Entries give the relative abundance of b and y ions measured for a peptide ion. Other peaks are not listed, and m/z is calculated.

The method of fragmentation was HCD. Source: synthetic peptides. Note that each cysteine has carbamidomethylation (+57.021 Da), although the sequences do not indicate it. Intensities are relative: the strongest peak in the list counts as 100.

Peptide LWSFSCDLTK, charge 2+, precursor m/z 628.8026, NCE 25
147.113 2 y1
248.160 2 y2
300.171 36 b2
361.245 2 y3
387.203 5 b3
476.271 1 y4
572.261 10 y9^2
636.302 3 y5
723.334 11 y6
870.403 15 y7
896.361 1 b7
957.435 100 y8
1009.445 1 b8
1143.514 6 y9

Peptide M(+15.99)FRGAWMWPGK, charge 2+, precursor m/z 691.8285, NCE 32
147.113 14 y1
204.134 18 y2
301.187 100 y3
383.179 2 b6^2
487.266 9 y4
541.739 2 b8^2
579.271 2 b5
618.307 2 y5
618.311 2 y10^2
765.350 9 b6
804.386 5 y6
896.391 32 b7
1082.470 37 b8
1236.544 2 b10

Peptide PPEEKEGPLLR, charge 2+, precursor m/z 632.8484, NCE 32
175.119 11 y1
195.113 3 b2
288.203 8 y2
324.155 5 b3
406.753 1 y7^2
453.198 6 b4
471.274 3 y8^2
498.340 4 y4
535.796 5 y9^2
555.361 20 y5
581.293 5 b5
584.322 100 y10^2
684.404 17 y6
710.336 3 b6
812.499 12 y7
941.541 15 y8
1070.584 12 y9
1090.578 5 b10
1167.637 18 y10

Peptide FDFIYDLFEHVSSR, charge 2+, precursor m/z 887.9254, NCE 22
175.119 2 y1
262.151 5 y2
263.103 3 b2
349.183 35 y3
410.171 49 b3
448.251 15 y4
523.255 31 b4
585.310 27 y5
626.801 21 y10^2
683.344 22 y11^2
686.318 14 b5
714.353 30 y6
756.878 100 y12^2
801.345 16 b6
814.391 4 y13^2
861.421 47 y7
914.429 18 b7
974.505 35 y8
1061.498 9 b8
1089.532 44 y9
1190.540 8 b9
1252.596 62 y10
1327.599 4 b10
1426.668 12 b11

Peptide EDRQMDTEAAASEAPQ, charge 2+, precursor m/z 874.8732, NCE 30
147.076 8 y1
244.129 100 y2
315.166 14 y3
503.201 2 b8^2
531.241 2 y5
538.719 8 b9^2
574.238 9 b10^2
609.756 4 b11^2
653.272 1 b12^2
660.277 1 b5
717.794 1 b13^2
775.304 7 b6
876.352 3 b7
1005.394 5 b8
1076.431 6 b9
1147.468 7 b10
1218.505 8 b11
1220.510 1 y12
1305.538 2 b12
1434.580 13 b13
1505.617 21 b14

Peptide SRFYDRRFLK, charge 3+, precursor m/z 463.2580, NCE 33
147.113 28 y1
244.140 10 b2
260.197 5 y2
360.237 90 y5^2
391.209 10 b3
407.265 3 y3
413.204 6 b6^2
491.254 8 b7^2
499.283 8 y7^2
554.272 7 b4
563.366 4 y4
564.789 17 b8^2
572.817 39 y8^2
621.331 23 b9^2
669.299 100 b5

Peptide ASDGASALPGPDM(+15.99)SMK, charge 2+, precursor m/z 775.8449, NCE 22
331.125 2 b4
402.162 4 b5
489.194 3 b6
560.231 3 b7
673.315 27 b8
878.375 100 y8
991.459 15 y9
1062.496 7 y10
1149.528 18 y11

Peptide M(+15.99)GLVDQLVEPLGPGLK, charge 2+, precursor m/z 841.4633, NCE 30
147.113 9 y1
205.064 35 b2
260.197 3 y2
317.218 3 y3
318.148 100 b3
414.271 18 y4
417.217 21 b4
471.293 28 y5
532.244 10 b5
660.302 7 b6
681.429 71 y7
773.386 11 b7
810.472 47 y8
872.455 6 b8
909.540 53 y9
1022.624 34 y10
1150.683 17 y11
1265.710 58 y12
1364.778 32 y13
1534.884 3 y15

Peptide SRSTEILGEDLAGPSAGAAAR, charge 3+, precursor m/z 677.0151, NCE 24
246.156 2 y2
317.193 4 y3
337.677 2 b6^2
350.690 47 y8^2
379.201 22 y9^2
388.230 3 y4
394.219 3 b7^2
414.720 9 y10^2
422.730 2 b8^2
432.220 1 b4
445.252 23 y5
471.262 3 y11^2
487.251 7 b9^2
516.289 12 y6
544.765 35 b10^2
561.263 5 b5
593.297 1 y13^2
601.307 15 b11^2
603.321 10 y7
636.825 9 b12^2
665.336 11 b13^2
674.347 18 b6
700.374 64 y8
757.395 100 y9
787.431 23 b7
792.897 2 b16^2
828.432 50 y10
844.452 6 b8
941.516 3 y11
973.495 6 b9
1056.543 3 y12
1088.522 37 b10
1201.606 10 b11
1272.643 14 b12
1329.664 13 b13